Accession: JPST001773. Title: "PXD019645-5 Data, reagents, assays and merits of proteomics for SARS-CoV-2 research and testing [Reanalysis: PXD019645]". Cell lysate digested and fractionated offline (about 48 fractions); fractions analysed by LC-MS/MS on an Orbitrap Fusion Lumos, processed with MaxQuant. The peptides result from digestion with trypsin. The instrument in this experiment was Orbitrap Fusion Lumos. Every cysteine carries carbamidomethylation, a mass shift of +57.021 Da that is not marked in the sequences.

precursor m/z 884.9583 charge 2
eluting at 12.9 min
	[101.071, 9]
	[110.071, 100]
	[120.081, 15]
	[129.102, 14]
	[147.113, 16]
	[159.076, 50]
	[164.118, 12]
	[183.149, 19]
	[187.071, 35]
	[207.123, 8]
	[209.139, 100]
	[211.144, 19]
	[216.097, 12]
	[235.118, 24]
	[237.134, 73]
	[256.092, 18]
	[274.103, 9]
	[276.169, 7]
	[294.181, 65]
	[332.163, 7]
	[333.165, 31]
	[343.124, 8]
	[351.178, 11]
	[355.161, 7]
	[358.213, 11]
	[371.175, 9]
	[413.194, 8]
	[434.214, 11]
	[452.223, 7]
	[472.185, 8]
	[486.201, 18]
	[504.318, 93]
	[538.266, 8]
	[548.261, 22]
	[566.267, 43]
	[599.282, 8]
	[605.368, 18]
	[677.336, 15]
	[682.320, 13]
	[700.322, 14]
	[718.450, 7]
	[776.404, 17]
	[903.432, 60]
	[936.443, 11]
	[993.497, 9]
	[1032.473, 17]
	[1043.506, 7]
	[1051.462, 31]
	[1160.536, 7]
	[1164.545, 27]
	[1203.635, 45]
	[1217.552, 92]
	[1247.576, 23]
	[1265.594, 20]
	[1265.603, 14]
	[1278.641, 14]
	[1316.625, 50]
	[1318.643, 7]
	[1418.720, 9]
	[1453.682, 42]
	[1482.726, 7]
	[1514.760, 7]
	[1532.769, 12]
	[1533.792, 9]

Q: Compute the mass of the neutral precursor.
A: Result 1767.902 Da; calc: (m/z − 1.00728) × 2.

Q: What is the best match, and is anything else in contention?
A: HVNTNPLCDLTPIFK (0.99)

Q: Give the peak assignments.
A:
y1 147.113
y2 294.181
y4 504.318
y5 605.368
y6 718.450
y8 993.497
y10 1203.635
y12 1418.720
y13 1532.769
b2 237.134
b3 351.178
b4 452.223
b5 566.267
b7 776.404
b8 936.443
b9 1051.462
b10 1164.545
b11 1265.594
y1-H2O 129.102
y2-H2O 276.169
y13-H2O 1514.760
b3-H2O 333.165
b4-H2O 434.214
b5-H2O 548.261
b11-H2O 1247.576
a2 209.139
internal-PL-CO 183.149
internal-PL 211.144
internal-NT 216.097
internal-PIF 358.213
internal-PLC 371.175
internal-PLCD 486.201
internal-PLCDL 599.282
Imm-H 110.071
Imm-F 120.081

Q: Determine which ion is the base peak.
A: The peak at m/z 110.071 belongs to Imm-H, i.e. the immonium ion of histidine.